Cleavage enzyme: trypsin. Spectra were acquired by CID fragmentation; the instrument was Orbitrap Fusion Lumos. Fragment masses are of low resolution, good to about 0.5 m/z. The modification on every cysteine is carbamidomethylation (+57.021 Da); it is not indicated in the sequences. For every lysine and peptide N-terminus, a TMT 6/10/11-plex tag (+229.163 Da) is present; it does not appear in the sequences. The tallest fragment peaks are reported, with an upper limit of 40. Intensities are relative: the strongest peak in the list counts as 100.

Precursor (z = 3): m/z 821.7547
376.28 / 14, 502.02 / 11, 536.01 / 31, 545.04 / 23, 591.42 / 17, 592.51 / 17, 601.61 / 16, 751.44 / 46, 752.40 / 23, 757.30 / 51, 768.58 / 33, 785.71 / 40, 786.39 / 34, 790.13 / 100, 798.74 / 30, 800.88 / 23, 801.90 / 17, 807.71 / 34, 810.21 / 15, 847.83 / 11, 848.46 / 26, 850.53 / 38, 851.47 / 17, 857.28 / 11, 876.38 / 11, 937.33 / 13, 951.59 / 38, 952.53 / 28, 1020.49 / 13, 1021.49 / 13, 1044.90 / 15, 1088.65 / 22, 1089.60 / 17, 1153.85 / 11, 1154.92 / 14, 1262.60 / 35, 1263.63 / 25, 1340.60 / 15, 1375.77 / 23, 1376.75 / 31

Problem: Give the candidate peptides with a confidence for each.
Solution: ETEASESGLEIHTVCSQK [99%]

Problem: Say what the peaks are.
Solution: 376.28 [y1+], 545.04 [y7++], 591.42 [y3+], 601.61 [y8++], 751.44 [y4+], 752.40 [y4+ M+1], 757.30 [b12++], 798.74 [b13-H2O++], 807.71 [b13++], 850.53 [y5+], 851.47 [y5+ M+1], 857.28 [b14++], 876.38 [b6+], 937.33 [b15++], 951.59 [y6+], 952.53 [y6+ M+1], 1020.49 [b8+], 1044.90 [b17++ or y17-NH3++], 1088.65 [y7+], 1089.60 [y7+ M+1], 1262.60 [b10+], 1263.63 [b10+ M+1], 1375.77 [b11+]

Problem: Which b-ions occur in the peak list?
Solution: b6, b8, b10, b11, b12, b13, b14 and b15.

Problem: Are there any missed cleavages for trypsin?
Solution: Count: 0.

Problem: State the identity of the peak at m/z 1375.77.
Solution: The peak at m/z 1375.77 is b11+: the first 11 residues (ETEASESGLEI), charge 1+.